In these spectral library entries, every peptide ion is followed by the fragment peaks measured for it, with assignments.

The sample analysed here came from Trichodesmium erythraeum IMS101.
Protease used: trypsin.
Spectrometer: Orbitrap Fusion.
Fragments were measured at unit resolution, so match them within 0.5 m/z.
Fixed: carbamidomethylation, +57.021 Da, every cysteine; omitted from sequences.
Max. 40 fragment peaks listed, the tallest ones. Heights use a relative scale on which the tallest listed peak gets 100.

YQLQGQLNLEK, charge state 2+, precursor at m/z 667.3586
136.1 100
157.1 42
175.1 38
181.1 75
185.1 31
199.2 43
228.2 28
276.1 28 <y2>
292.1 74 <b2>
339.2 26
341.1 35
355.0 34
358.9 79
389.2 25 <y3>
429.1 26
447.1 35
453.3 29
494.2 26
503.3 27 <y4>
509.2 31
577.3 26
616.3 32 <y5>
621.3 23
637.3 29
677.3 30
702.3 42
719.4 24
720.3 30
740.2 26
744.4 23 <y6>
752.3 31
801.4 73 <y7>
849.4 25
890.4 29
909.4 31
912.5 39
953.4 40
954.4 26
1042.6 53 <y9>
1043.5 30 <y9+i>
Confidence: secure

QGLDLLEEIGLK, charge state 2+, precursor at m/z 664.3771
129.2 17 <y1-18>
130.3 17
147.1 32 <y1>
168.1 15 <b2-18>
186.2 16 <b2>
254.2 16
260.2 14 <y2>
281.2 17 <b3-18>
282.2 36 <b3-17>
299.2 18 <b3>
317.2 57 <y3>
351.2 20
356.2 13
372.2 14
396.2 35 <b4-18>
397.2 94 <b4-17>
430.3 47 <y4>
482.2 16
485.3 15
509.3 16 <b5-18>
510.2 18 <b5-17>
542.3 18 <y5-17>
559.3 35 <y5>
577.3 20
655.3 41 <precursor-18^2>
655.8 17
670.3 18 <y6-18>
688.4 82 <y6>
689.4 23 <y6+i>
751.4 18 <b7-18>
752.3 13
801.4 100 <y7>
802.4 42 <y7+i>
880.3 31 <b8-18>
881.4 18
914.5 34 <y8>
1029.5 38 <y9>
1030.5 21 <y9+i>
1050.5 23 <b10-18>
1051.5 14
Confidence: secure

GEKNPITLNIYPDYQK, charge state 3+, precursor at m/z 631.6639
127.5 28
129.1 20 <y1-18>
136.1 65 <Imm-Y>
159.1 27 <a2>
175.1 37
187.1 19 <b2>
214.1 16
283.1 25
284.1 15
306.2 16
429.2 23 <b4>
438.2 29 <y3>
504.2 29
553.3 17 <y4>
613.3 20
641.3 21
650.3 100 <y5>
651.4 35 <y5+i>
662.3 16 <b12-17^2 or b12-18^2>
697.9 30
722.4 16 <b7-18>
740.4 23 <b7>
761.9 33
782.4 17
797.4 75
797.9 22
813.4 55 <y6>
814.4 38
845.9 25
854.4 73 <y14^2>
855.0 35
860.1 15
862.4 15
936.4 41
937.4 24
991.4 16
1001.5 24
1002.5 25
1012.5 27
1040.5 17 <y8>
Confidence: secure

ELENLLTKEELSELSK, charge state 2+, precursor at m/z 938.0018
147.1 26 <y1>
199.1 26
215.1 44 <a2>
234.1 45 <y2>
243.1 39 <b2>
244.1 39
341.2 26
347.3 40 <y3>
454.2 33
458.2 27 <a4 or y4-18>
469.2 25 <b4-17>
504.3 29
554.3 29
563.2 54 <y5>
581.3 26 <b5-18>
599.3 47 <b5>
709.2 42
714.5 29
716.4 25
746.7 35
767.5 100
799.4 26
821.8 42
822.3 33
834.0 29
841.4 25
842.8 86
844.7 27
862.2 37
920.8 35
934.4 38 <y8>
935.4 40
955.7 37
978.1 28
1062.5 40 <y9>
1163.6 65 <y10>
1164.6 54 <y10+i>
1199.6 25 <b10>
1276.7 75 <y11>
1277.6 26 <y11+i>
Confidence: secure

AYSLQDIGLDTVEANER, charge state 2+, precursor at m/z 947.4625
136.1 20 <Imm-Y>
175.1 31 <y1>
207.1 16 <a2>
235.1 18 <b2>
304.2 29 <y2 or b3-18>
322.1 20 <b3>
357.2 28
419.2 14
453.2 21
468.2 17
489.2 17 <y4>
534.2 16
564.2 27
607.0 15
614.2 18
617.3 15
635.1 15
640.2 15
682.4 15
696.3 19
717.4 23 <y6>
799.7 15
806.2 15
807.5 23
817.4 20
818.4 40 <y7>
835.6 42
886.1 47
895.9 16
902.4 44
933.3 18 <y8>
968.3 24
1020.6 18
1046.5 16 <y9>
1100.5 19
1103.5 100 <y10>
1104.5 72 <y10+i>
1169.7 21
1216.6 29 <y11>
1331.6 27 <y12>
Confidence: secure